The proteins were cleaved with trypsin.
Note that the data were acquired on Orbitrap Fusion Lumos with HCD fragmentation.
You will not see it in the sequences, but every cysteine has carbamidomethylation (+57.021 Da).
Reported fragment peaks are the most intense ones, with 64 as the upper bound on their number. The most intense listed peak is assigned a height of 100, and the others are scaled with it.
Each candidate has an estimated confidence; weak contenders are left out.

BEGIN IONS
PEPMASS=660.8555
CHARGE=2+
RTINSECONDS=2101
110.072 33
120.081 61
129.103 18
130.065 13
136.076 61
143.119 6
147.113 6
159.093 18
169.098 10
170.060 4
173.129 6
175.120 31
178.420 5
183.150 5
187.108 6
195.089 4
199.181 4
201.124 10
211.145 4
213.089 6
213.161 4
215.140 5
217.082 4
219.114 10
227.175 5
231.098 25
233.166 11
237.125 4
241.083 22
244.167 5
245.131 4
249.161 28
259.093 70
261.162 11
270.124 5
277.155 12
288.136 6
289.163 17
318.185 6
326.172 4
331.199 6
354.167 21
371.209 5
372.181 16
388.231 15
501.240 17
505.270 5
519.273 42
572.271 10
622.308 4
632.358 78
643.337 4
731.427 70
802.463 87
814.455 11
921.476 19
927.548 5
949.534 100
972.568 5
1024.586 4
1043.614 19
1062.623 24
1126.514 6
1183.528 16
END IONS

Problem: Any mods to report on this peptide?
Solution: None to report.

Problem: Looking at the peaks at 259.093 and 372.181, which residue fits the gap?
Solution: Measured gap 113.088 versus residue mass 113.084: a match to leucine or isoleucine (L/I).

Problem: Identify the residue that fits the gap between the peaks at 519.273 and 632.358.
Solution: Measured gap 113.085 versus residue mass 113.084: a match to leucine or isoleucine (L/I).

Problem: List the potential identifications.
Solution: EEIFAVIMVGGR
Est. probability: 99%
Not ruled out: none

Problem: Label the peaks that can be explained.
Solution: y1 (175.120); y3 (289.163); y4 (388.231); y5 (519.273); y6 (632.358); y7 (731.427); y8 (802.463); y9 (949.534); y10 (1062.623); b2 (259.093); b3 (372.181); y4-NH3 (371.209); b2-H2O (241.083); b3-H2O (354.167); b4-H2O (501.240); b5-H2O (572.271); a2 (231.098); int(VI) (213.161); int(FA) (219.114); int(IF-CO) (233.166); int(IM) (245.131); int(IF) (261.162); int(FAV) (318.185); immonium F (120.081)

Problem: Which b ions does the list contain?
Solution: b2 and b3.